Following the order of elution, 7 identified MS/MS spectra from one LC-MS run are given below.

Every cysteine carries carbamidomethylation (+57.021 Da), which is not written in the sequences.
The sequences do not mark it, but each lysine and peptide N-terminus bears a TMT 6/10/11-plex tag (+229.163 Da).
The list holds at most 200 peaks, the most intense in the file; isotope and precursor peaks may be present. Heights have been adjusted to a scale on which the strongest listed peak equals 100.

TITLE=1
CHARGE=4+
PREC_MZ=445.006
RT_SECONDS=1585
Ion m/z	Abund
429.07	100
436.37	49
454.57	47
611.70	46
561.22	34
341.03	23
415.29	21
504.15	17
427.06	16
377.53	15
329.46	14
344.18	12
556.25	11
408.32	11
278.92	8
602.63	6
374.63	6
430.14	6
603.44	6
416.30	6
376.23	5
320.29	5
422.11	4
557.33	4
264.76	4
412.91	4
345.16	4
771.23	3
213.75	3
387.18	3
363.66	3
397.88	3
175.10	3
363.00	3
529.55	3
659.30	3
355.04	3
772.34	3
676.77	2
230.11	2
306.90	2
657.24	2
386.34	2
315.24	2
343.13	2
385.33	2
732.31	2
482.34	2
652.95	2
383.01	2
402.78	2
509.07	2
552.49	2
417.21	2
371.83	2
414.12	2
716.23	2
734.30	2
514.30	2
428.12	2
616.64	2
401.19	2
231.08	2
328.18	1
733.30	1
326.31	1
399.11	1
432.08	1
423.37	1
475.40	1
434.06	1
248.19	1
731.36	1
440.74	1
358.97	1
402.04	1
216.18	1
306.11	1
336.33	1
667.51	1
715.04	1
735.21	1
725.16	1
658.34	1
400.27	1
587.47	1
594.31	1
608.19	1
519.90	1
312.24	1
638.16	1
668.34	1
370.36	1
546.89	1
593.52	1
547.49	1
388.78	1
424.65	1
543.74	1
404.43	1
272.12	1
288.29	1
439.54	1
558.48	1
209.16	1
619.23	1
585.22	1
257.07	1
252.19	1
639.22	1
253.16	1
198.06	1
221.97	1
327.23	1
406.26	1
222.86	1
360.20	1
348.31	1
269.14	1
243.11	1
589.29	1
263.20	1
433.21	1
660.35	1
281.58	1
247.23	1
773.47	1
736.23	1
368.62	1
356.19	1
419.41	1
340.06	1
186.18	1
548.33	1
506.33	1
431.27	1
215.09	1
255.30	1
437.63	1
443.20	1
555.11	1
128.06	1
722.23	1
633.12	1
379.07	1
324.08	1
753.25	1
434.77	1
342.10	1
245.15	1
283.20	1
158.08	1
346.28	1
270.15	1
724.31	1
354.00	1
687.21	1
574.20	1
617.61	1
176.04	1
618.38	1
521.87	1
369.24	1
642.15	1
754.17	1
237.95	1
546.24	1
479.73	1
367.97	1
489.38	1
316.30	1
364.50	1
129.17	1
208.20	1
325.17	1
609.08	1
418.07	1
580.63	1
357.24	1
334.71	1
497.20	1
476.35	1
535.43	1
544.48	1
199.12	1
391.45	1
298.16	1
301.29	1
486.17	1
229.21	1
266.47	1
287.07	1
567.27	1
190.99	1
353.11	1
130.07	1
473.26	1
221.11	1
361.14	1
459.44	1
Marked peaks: y1 (175.10), b4++ (329.46), b1 (344.18), y6++ (397.88), y3-H2O or y10+++ (408.32), a2 (415.29), b6-H2O++ (427.06), y7++ (454.57), y8++ (504.15), b3 (556.25), b3 M+1 (557.33), y9++ (561.22), y10++ (611.70)
Candidate: NVLTNVLRPDNHR - 0.95
Protein: Partitioning defective 6 homolog beta (PARD6B, Q9BYG5) | Order not shown by the fragments: V2-L3, R8-H12

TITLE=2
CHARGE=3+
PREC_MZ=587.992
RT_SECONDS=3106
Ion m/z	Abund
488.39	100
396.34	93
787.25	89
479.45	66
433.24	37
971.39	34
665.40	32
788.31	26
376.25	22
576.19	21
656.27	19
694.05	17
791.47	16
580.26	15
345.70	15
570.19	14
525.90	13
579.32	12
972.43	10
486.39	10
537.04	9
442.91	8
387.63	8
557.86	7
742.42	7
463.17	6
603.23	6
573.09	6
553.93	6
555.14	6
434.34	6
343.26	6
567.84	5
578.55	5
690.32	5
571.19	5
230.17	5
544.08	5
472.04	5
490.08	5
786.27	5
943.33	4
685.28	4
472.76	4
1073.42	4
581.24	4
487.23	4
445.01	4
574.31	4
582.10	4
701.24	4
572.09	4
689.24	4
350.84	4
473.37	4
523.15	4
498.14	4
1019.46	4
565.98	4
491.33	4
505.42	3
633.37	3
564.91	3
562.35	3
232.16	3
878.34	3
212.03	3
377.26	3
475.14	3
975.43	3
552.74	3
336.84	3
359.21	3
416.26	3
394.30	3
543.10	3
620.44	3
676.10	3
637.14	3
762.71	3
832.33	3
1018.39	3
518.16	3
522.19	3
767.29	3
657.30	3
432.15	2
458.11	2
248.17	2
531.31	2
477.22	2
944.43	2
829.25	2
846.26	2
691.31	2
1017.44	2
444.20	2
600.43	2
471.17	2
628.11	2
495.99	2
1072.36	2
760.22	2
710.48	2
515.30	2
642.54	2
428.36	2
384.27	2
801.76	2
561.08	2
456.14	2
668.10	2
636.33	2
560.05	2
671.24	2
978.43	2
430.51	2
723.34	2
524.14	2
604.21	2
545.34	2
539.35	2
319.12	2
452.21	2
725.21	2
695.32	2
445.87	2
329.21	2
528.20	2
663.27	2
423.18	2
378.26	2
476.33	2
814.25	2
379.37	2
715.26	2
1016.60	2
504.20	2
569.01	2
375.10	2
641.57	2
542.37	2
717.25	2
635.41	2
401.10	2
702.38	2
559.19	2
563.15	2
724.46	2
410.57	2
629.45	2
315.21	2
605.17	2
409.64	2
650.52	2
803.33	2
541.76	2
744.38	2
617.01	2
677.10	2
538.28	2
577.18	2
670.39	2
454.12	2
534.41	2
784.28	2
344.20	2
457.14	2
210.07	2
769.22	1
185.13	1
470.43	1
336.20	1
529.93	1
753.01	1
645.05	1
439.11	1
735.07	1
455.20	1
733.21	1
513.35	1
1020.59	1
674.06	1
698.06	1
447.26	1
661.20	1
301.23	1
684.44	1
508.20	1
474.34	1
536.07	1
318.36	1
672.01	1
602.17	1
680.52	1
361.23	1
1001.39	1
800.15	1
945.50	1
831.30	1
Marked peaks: b1 (343.26), y1 (376.25), y1 M+1 (377.26), y5++ (396.34), y2 (433.24), y2 M+1 (434.34), b6++ (442.91), y7-H2O++ (479.45), b7++ (486.39), y7++ (488.39), b8-H2O++ (525.90), y3 (580.26), y3 M+1 (581.24), b4 (656.27), b4 M+1 (657.30), b10++ (665.40), b11++ (694.05), b5 (787.25), b5 M+1 (788.31), y5 (791.47), y6 (878.34), b7 (971.39), b7 M+1 (972.43), y7 (975.43)
Candidate: IPSEMPSPNFGK - 0.99
Protein: Sodium-dependent neutral amino acid transporter B(0)AT2 (SLC6A15, Q9H2J7) | Order not shown by the fragments: P2-E4, P8-N9

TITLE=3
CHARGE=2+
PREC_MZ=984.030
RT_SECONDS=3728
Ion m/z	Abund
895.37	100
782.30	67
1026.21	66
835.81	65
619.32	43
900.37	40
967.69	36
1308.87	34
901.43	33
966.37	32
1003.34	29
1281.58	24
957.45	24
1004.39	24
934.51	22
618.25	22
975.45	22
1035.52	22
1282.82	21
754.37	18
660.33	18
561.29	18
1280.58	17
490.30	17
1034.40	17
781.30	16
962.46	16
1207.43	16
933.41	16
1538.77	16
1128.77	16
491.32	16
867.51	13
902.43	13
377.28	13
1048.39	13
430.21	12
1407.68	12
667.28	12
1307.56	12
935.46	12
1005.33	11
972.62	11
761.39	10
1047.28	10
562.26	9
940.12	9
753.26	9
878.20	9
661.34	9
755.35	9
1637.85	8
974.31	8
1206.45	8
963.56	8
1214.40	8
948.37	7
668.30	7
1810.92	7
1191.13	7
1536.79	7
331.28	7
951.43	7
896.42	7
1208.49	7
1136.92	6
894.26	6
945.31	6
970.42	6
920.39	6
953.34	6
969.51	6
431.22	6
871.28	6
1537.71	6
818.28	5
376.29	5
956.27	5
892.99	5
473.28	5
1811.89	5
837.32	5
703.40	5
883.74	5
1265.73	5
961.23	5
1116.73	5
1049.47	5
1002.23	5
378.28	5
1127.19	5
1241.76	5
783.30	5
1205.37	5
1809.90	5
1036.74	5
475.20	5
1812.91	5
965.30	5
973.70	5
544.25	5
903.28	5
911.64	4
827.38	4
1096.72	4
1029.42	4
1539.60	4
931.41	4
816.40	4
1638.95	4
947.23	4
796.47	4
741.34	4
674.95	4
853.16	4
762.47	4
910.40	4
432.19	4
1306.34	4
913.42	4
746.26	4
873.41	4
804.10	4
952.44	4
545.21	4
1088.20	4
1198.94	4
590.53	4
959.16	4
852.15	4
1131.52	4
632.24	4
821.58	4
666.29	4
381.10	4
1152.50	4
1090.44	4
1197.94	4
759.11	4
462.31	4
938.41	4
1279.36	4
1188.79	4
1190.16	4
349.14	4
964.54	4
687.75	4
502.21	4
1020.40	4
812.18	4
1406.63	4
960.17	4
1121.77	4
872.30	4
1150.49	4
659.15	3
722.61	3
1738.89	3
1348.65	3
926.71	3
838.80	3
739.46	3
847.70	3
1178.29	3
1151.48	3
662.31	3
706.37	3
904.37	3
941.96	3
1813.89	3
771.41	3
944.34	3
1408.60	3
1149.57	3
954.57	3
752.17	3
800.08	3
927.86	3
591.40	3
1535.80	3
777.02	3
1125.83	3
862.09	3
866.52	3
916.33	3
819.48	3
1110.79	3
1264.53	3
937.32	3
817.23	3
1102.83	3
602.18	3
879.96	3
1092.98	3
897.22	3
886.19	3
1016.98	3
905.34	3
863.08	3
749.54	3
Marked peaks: b1 (331.28), b2 (430.21), b3 (561.29), y6 (602.18), b4 (660.33), b4 M+1 (661.34), y7 (703.40), b5 (761.39), b5 M+1 (762.47), y8 (816.40), b7 (933.41), b8 (1020.40), y10 (1034.40), y11-H2O (1131.52), y11 (1149.57), b10 (1264.53), y13 (1307.56), y14 (1406.63), b13 (1535.80)
Candidate: TVMVTGDSMLTAVSVAR - 0.90
Protein: Polyamine-transporting ATPase 13A3 (ATP13A3, Q9H7F0) | Order not shown by the fragments: A12-V13, S14-R17

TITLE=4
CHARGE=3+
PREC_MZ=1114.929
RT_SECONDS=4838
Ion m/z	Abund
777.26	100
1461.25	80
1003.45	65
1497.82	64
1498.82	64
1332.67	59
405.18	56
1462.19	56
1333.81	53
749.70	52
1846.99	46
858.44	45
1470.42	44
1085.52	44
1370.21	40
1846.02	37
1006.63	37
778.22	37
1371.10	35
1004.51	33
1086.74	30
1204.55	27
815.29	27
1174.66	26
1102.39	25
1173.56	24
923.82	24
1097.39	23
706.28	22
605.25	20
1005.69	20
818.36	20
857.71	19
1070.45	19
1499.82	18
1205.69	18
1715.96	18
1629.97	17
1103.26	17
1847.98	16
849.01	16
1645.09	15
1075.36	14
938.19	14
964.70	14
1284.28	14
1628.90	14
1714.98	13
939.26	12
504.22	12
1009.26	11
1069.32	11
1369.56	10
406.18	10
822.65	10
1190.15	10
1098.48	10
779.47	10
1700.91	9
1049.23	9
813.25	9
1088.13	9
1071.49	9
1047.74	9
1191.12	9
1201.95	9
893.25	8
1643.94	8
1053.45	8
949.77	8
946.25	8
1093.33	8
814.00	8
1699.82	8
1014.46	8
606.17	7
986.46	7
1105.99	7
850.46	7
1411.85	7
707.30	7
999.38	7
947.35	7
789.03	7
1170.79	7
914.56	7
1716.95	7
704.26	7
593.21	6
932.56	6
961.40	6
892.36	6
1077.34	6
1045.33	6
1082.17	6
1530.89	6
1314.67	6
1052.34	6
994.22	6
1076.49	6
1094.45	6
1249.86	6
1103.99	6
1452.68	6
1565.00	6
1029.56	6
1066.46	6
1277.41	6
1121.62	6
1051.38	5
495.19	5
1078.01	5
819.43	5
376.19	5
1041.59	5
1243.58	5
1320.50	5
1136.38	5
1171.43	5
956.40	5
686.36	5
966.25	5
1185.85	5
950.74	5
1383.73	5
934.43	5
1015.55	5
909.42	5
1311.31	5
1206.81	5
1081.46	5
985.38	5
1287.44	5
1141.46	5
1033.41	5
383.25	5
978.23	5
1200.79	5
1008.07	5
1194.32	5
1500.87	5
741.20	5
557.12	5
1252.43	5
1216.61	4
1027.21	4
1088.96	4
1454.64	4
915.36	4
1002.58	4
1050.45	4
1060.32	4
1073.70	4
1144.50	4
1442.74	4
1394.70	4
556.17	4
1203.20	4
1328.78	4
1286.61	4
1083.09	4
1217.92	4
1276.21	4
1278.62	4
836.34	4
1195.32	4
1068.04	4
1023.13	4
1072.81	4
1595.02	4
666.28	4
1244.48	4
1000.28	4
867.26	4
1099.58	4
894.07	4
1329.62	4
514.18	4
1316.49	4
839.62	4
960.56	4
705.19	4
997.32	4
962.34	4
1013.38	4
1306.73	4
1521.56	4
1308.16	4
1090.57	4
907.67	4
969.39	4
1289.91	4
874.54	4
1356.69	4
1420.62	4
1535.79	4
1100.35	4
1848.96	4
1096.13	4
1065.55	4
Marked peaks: y3 (405.18), y3 M+1 (406.18), y4 (504.22), b3 (593.21), y5 (605.25), y5 M+1 (606.17), y6 (704.26), y6 M+1 (705.19), b4 (706.28), b4 M+1 (707.30), y14++ (749.70), b5 (777.26), b5 M+1 (778.22), y15++ (815.29), y7 (818.36), y7 M+1 (819.43), b15-H2O++ (849.01), b15++ (858.44), b6 (874.54), b16++ (923.82), b7 (961.40), b7 M+1 (962.34), y9 (1003.45), y9 M+1 (1004.51), y20++ (1070.45), b19++ (1085.52), y10 (1102.39), y10 M+1 (1103.26), y11 (1173.56), b22-H2O++ (1190.15), b10 (1204.55), b10 M+1 (1205.69), y12 (1286.61), b11 (1332.67), b11 M+1 (1333.81), b25++ (1370.21), y14 (1497.82), y14 M+1 (1498.82), b13 (1530.89), y15 (1628.90), y15 M+1 (1629.97), b14 (1643.94), y16 (1699.82), y16 M+1 (1700.91), b15 (1714.98), b16 (1846.02), b16 M+1 (1846.99)
Candidate: ESFLAPSSGVQPTLAMPNIAVGQNVTVTER - 0.99
Protein: Desmoglein-2 (DSG2, Q14126) | Order not shown by the fragments: E1-F3, S8-V10, P12-T13, P17-N18, G22-Q23, T28-R30

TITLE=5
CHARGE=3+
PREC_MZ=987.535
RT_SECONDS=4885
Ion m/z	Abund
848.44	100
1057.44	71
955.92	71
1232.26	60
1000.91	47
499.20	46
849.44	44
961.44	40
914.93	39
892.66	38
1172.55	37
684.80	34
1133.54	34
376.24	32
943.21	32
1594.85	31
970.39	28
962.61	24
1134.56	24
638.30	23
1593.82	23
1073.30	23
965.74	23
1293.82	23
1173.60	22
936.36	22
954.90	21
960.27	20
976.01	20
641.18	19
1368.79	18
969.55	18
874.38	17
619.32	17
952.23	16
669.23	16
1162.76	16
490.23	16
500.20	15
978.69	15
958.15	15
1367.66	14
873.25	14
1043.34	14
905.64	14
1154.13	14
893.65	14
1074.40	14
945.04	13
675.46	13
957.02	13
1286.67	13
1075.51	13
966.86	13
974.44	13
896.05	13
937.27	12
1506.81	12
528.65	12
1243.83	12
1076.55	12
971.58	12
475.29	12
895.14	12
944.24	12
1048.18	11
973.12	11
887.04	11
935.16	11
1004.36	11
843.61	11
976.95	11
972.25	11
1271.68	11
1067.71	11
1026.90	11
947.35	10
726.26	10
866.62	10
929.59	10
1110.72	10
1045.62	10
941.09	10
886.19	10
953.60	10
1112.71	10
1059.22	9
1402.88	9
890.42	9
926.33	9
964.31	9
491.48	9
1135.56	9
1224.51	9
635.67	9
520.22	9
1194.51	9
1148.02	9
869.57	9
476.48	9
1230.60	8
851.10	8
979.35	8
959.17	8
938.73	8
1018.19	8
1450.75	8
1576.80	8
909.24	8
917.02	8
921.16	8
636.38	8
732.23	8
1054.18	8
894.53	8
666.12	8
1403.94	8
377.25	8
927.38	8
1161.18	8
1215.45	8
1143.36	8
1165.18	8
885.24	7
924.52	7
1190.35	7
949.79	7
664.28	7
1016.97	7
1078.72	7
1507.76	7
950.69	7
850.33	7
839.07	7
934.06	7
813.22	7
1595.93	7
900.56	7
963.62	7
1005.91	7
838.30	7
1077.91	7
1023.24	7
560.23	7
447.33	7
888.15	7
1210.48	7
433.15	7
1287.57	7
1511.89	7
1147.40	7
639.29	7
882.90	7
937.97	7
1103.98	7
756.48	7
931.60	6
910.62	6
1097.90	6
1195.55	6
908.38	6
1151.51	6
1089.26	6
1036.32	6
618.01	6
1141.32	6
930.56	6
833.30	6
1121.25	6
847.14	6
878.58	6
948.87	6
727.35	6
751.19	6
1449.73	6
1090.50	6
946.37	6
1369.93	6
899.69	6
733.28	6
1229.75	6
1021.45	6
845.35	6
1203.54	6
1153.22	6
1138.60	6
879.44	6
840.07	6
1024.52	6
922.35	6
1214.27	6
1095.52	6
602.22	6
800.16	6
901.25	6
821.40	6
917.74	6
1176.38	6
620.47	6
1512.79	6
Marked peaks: y1 (376.24), y1 M+1 (377.25), y2 (475.29), b3 (499.20), b3 M+1 (500.20), y3 (638.30), y3 M+1 (639.29), b5 (669.23), y10++ (684.80), b6 (726.26), b6 M+1 (727.35), y12++ (756.48), y5 (848.44), y5 M+1 (849.44), y14++ (866.62), y15++ (895.14), b17++ (914.93), b18++ (943.21), y6 (961.44), y6 M+1 (962.61), y17++ or b19++ (1000.91), b20++ (1057.44), y7 (1076.55), y8 (1133.54), y8 M+1 (1134.56), b10 (1172.55), b10 M+1 (1173.60), b23++ (1243.83), b12 (1286.67), b12 M+1 (1287.57), y10 (1367.66), b13 (1449.73), b15 (1593.82)
Candidate: GPDGLGFSIVGGYGSPHGDLPIYVK - 0.99
Protein: Multiple PDZ domain protein (MPDZ, O75970) | Order not shown by the fragments: G1-D3, G4-L5, F7-V10, G14-S15, P16-H17, P21-I22

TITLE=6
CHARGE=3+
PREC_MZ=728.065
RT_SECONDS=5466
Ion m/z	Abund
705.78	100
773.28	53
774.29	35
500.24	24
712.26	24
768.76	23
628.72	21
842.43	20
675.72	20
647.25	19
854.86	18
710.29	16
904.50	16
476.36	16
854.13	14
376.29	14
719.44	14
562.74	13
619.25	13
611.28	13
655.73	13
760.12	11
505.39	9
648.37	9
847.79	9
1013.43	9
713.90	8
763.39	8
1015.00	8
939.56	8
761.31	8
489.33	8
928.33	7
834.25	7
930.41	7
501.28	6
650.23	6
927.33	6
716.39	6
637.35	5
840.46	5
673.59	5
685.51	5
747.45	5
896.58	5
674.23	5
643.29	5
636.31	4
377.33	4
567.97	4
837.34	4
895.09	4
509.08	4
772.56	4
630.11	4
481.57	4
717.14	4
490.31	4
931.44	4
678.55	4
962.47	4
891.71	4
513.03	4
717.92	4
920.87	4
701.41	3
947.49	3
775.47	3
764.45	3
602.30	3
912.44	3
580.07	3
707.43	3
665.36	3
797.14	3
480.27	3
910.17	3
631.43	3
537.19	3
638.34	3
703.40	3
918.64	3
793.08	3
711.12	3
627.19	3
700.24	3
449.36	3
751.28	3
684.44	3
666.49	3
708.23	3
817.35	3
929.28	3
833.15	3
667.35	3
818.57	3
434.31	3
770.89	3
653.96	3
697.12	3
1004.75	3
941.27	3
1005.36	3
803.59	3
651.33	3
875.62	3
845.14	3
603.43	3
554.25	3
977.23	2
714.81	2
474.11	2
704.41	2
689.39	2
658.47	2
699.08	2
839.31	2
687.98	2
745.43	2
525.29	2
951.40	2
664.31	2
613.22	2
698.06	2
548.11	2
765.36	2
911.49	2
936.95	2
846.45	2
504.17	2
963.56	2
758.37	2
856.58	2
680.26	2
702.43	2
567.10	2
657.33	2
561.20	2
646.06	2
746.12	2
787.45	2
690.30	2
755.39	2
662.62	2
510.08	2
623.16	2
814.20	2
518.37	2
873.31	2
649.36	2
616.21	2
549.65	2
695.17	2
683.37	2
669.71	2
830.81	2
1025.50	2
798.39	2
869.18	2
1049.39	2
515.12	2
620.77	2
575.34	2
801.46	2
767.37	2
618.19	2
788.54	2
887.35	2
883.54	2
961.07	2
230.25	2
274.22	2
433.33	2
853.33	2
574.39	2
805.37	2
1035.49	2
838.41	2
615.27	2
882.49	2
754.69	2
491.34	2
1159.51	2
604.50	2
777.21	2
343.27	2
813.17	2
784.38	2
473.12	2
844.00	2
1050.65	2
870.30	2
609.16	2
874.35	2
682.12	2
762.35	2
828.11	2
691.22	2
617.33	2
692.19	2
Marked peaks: y4 (500.24), y4 M+1 (501.28), y11-H2O++ (619.25), y11++ (628.72), y5 (647.25), y5 M+1 (648.37), b11++ (655.73), b4 (674.23), y13++ (705.78), b12++ (712.26), b13++ (768.76), b5 (773.28), b14++ or a6 (842.43), b7 (927.33), y8 (930.41), y8 M+1 (931.44)
Candidate: TLDDVPGPPMGILFPEVR - 0.90
Protein: Protein sidekick-2 (SDK2, Q58EX2) | Order not shown by the fragments: T1-D4, P6-G7, P8-M10, P15-R18

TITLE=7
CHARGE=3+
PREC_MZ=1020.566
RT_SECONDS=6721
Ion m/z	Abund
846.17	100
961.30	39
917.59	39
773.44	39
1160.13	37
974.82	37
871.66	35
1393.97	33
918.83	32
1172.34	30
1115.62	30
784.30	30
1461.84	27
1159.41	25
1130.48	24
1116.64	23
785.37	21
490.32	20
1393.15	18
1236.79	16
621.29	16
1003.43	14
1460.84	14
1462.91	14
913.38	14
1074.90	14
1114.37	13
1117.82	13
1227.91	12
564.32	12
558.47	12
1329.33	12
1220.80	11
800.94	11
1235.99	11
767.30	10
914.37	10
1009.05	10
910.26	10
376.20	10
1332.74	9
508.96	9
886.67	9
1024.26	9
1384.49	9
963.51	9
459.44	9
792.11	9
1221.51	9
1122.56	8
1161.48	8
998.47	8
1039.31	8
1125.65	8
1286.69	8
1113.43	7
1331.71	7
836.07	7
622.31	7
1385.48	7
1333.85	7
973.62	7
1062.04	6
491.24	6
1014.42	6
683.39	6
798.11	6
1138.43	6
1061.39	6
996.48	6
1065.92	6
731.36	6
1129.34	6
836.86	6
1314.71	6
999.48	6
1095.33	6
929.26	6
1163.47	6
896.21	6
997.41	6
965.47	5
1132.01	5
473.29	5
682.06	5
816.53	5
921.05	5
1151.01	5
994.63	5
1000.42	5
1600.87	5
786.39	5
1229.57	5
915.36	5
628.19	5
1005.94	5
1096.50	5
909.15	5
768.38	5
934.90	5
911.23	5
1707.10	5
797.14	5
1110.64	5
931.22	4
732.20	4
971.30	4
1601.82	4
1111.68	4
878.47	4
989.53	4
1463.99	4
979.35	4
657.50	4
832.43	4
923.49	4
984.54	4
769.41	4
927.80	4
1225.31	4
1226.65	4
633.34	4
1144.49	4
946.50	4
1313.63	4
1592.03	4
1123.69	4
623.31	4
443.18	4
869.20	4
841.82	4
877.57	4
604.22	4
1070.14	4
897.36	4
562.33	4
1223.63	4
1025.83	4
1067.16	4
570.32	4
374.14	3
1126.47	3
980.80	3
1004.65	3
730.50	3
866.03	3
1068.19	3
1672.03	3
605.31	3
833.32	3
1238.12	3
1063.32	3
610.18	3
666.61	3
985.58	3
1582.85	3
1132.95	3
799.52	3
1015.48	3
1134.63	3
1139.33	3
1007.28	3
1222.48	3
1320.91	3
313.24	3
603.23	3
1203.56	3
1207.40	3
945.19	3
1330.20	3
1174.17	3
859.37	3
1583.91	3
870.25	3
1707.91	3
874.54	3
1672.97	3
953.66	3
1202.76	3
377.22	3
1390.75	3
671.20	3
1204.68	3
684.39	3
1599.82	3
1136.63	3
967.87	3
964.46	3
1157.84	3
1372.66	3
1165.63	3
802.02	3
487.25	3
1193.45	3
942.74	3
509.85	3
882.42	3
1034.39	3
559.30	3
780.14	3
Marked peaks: y1 (376.20), y1 M+1 (377.22), b6++ (459.44), y2 (490.32), y2 M+1 (491.24), b7++ (508.96), b8++ (558.47), b3 (570.32), y3 (621.29), y3 M+1 (622.31), b4 (683.39), b4 M+1 (684.39), y4-NH3 (767.30), y4-NH3 M+1 (768.38), y4 (784.30), b5 (846.17), y5 (913.38), y5 M+1 (914.37), b6 or b14++ (917.59), b7-H2O (998.47), b7-H2O M+1 (999.48), y7 (1113.43), b8 (1115.62), b8 M+1 (1116.64), b9 (1202.76), y8 (1226.65), y19-H2O++ (1236.79), b10 (1331.71), b11 (1460.84), y11 (1599.82)
Candidate: LVQLYAVVSEEPIYIVTEYMNK - 0.99
Protein: Tyrosine-protein kinase Fyn (FYN, P06241) | Order not shown by the fragments: L1-Q3, P12-Y14, V16-T17

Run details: Taxonomy: Homo sapiens. Sample conditions: material: cells (streptavidin-enriched proximity-labeled proteins); genotype: doxycycline-inducible AT1R-APEX overexpression; extract: biotin-streptavidin enrichment; method: TMT multiplexed labeling, Orbitrap. The peptides result from digestion with trypsin. Ion dissociation was performed by CID. Fragment tolerance: 0.5 m/z.